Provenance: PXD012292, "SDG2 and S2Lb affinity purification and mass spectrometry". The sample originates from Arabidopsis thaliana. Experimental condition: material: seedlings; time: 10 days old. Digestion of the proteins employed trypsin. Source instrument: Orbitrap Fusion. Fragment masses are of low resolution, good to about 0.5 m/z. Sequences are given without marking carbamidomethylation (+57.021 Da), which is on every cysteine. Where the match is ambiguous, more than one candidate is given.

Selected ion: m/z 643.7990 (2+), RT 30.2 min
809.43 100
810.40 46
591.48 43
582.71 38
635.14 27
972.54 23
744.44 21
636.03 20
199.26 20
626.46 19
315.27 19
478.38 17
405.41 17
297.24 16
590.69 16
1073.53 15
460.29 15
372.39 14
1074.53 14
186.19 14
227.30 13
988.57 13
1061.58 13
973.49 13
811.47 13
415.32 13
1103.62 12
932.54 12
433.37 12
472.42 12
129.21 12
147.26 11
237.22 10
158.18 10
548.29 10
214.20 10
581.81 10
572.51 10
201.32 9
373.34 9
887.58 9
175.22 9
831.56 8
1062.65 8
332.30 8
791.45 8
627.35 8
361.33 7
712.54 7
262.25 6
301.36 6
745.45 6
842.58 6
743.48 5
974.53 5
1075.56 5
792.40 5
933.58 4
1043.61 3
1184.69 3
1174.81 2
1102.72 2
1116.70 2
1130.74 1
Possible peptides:
- GGVTYPAYTDDK 0.99
Chemical formula: C57H83N13O21
Calculated monoisotopic mass: 1285.5826 Da
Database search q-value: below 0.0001
Measured neutral mass: 1285.583 Da
Assigned peaks:
129.21 y1-H2O
147.26 y1
186.19 a3
214.20 b3
262.25 y2
297.24 b4-H2O
315.27 b4
405.41 y7++
460.29 b5-H2O or y4-H2O
478.38 y4 or b5
635.14 parent-H2O++
712.54 y6
791.45 b8-H2O or y7-H2O
809.43 y7
810.40 y7 iso1
972.54 y8
973.49 y8 iso1
1073.53 y9